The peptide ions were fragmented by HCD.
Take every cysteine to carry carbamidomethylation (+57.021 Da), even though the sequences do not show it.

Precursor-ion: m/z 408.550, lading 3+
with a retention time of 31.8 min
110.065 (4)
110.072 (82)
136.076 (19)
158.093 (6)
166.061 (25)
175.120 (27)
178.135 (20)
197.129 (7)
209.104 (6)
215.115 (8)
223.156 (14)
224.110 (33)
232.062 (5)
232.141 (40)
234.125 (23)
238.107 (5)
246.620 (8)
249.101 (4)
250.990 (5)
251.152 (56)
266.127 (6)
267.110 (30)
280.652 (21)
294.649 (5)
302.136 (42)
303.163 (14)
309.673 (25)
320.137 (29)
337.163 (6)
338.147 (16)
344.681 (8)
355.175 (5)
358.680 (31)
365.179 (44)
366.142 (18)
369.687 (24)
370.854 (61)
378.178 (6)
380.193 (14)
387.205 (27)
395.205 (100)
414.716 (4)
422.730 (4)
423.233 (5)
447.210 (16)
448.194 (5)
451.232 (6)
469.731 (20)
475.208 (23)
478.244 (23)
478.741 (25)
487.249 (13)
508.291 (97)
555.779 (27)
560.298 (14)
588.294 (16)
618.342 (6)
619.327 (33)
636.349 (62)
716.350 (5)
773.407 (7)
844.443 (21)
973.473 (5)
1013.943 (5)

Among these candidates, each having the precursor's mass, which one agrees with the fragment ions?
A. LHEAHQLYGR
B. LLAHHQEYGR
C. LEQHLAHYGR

(A)

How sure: near certain, 99%
Fragment annotation:
- 110.07: imm(H)
- 136.08: imm(Y)
- 158.09: y1-NH3
- 175.12: y1
- 209.10: AH internal
- 215.12: y2-NH3
- 223.16: a2
- 232.14: y2
- 249.10: HE-H2O internal
- 251.15: b2
- 266.13: HQ internal
- 267.11: HE internal
- 294.65: b5++
- 320.14: HEA-H2O internal
- 337.16: AHQ internal
- 338.15: HEA internal
- 358.68: b6++
- 370.85: y9+++
- 378.18: y3-NH3
- 380.19: b3
- 387.21: y6++
- 395.21: y3
- 422.73: y7++
- 451.23: b4
- 475.21: HEAH internal
- 478.24: y8-H2O++
- 478.74: y8-NH3++
- 487.25: y8++
- 508.29: y4
- 555.78: y9++
- 560.30: a5
- 588.29: b5
- 619.33: y5-NH3
- 636.35: y5
- 716.35: b6
- 773.41: y6
- 844.44: y7